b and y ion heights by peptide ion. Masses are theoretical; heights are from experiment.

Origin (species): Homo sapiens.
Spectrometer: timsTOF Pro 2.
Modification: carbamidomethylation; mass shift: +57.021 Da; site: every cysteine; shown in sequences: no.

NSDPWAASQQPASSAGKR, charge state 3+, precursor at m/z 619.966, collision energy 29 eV
[828.908, 100] (y16++)
[594.310, 86] (y12++)
[901.485, 69] (y9+)
[515.275, 64] (y10++)
[722.868, 59] (y14++)
[742.315, 57] (b7+)
[771.395, 57] (y15++)
[773.426, 57] (y8+)
[842.390, 54] (b17++)
[317.109, 46] (b3+)
[451.246, 46] (y9++)
[676.374, 43] (y7+)
[414.162, 40] (b4+)
[1029.544, 38] (y10+)
[605.337, 36] (y6+)
[957.406, 25] (b9+)
[671.278, 18] (b6+)

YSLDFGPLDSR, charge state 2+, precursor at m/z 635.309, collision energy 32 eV
[906.432, 100] (y8+)
[791.405, 96] (y7+)
[644.336, 83] (y6+)
[1019.516, 60] (y9+)
[479.214, 55] (b4+)
[587.315, 41] (y5+)
[364.187, 38] (b3+)
[1106.548, 33] (y10+)
[626.282, 25] (b5+)
[262.151, 24] (y2+)
[490.262, 21] (y4+)
[780.356, 19] (b7+)
[251.103, 18] (b2+)
[377.178, 13] (y3+)
[683.304, 13] (b6+)
[1008.467, 11] (b9+)
[893.440, 8] (b8+)

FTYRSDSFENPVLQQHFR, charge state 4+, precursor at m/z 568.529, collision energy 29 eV
[512.788, 100] (y8++)
[828.448, 56] (y6+)
[634.331, 48] (y10++)
[715.363, 38] (y5+)
[857.379, 35] (b7+)
[414.727, 24] (y6++)
[459.246, 21] (y3+)
[1024.569, 21] (y8+)
[587.305, 20] (y4+)
[358.185, 19] (y5++)
[322.187, 19] (y2+)
[655.320, 18] (b5+)
[770.347, 18] (b6+)
[464.262, 17] (y7++)
[502.727, 17] (b8++)
[707.865, 17] (y11++)
[751.381, 15] (y12++)
[1004.447, 15] (b8+)
[722.331, 14] (b12++)
[927.516, 14] (y7+)
[624.270, 14] (b10++)
[567.249, 14] (b9++)
[1133.490, 14] (b9+)
[569.809, 13] (y9++)
[568.288, 11] (b4+)
[1247.533, 11] (b10+)
[975.461, 10] (b16++)
[1267.654, 9] (y10+)
[852.410, 8] (y14++)
[672.796, 6] (b11++)
[1443.654, 5] (b12+)
[1138.612, 2] (y9+)

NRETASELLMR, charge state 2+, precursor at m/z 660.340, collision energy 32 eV
[901.437, 100] (b8+)
[788.353, 78] (b7+)
[532.328, 64] (y4+)
[400.194, 55] (b3+)
[1145.562, 55] (b10+)
[819.439, 50] (y7+)
[920.487, 38] (y8+)
[661.370, 37] (y5+)
[1049.530, 35] (y9+)
[572.279, 29] (b5+)
[1014.521, 29] (b9+)
[748.402, 22] (y6+)

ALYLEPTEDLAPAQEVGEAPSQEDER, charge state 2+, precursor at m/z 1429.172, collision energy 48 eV
[304.162, 100] (y2+)
[860.374, 91] (y7+)
[590.318, 60] (b5+)
[931.412, 60] (y8+)
[1216.610, 58] (b11+)
[917.461, 50] (b8+)
[1384.699, 48] (b13+)
[676.290, 45] (y5+)
[687.371, 40] (b6+)
[1117.476, 36] (y10+)
[1145.573, 24] (b10+)
[1032.488, 14] (b9+)
[1641.735, 12] (y15+)
[1641.801, 12] (b15+)

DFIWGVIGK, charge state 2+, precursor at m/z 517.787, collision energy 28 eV
[772.472, 100] (y7+)
[659.388, 84] (y6+)
[416.287, 73] (y4+)
[562.266, 62] (b4+)
[317.218, 48] (y3+)
[473.308, 44] (y5+)
[263.103, 40] (b2+)
[376.187, 34] (b3+)
[718.356, 33] (b6+)
[619.287, 24] (b5+)

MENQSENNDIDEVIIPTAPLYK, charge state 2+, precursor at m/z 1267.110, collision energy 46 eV
[789.451, 100] (y7+)
[833.309, 52] (b7+)
[1114.687, 41] (y10+)
[1631.685, 34] (b14+)
[1015.619, 32] (y9+)
[1358.757, 26] (y12+)
[719.266, 24] (b6+)
[902.535, 21] (y8+)
[1062.379, 18] (b9+)
[1175.463, 18] (b10+)
[591.350, 16] (y5+)
[520.313, 15] (y4+)
[1518.601, 12] (b13+)
[692.398, 6] (y6+)

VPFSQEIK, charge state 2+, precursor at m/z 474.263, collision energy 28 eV
[751.398, 100] (y6+)
[604.330, 51] (y5+)
[848.451, 47] (y7+)
[517.298, 37] (y4+)
[801.414, 17] (b7+)
[688.330, 16] (b6+)
[559.287, 11] (b5+)

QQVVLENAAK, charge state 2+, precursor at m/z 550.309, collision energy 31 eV
[744.425, 100] (y7+)
[645.357, 52] (y6+)
[532.273, 41] (y5+)
[697.388, 41] (b6+)
[843.493, 33] (y8+)
[289.187, 30] (y3+)
[971.552, 29] (y9+)
[403.230, 28] (y4+)
[953.505, 7] (b9+)

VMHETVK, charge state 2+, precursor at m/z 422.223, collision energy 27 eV
[613.330, 100] (y5+)
[476.271, 42] (y4+)
[598.265, 38] (b5+)
[697.334, 28] (b6+)
[744.371, 28] (y6+)
[347.229, 19] (y3+)
[497.218, 17] (b4+)
[368.175, 16] (b3+)

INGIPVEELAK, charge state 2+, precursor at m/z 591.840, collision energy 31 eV
[785.440, 100] (y7+)
[955.546, 22] (y9+)
[285.156, 19] (b3+)
[398.240, 16] (b4+)
[228.134, 15] (b2+)
[898.524, 7] (y8+)
[1069.589, 7] (y10+)
[852.446, 6] (b8+)
[589.319, 5] (y5+)
[460.277, 5] (y4+)
[688.388, 3] (y6+)
[1036.567, 3] (b10+)
[965.530, 2] (b9+)
[723.404, 1] (b7+)
[331.234, 1] (y3+)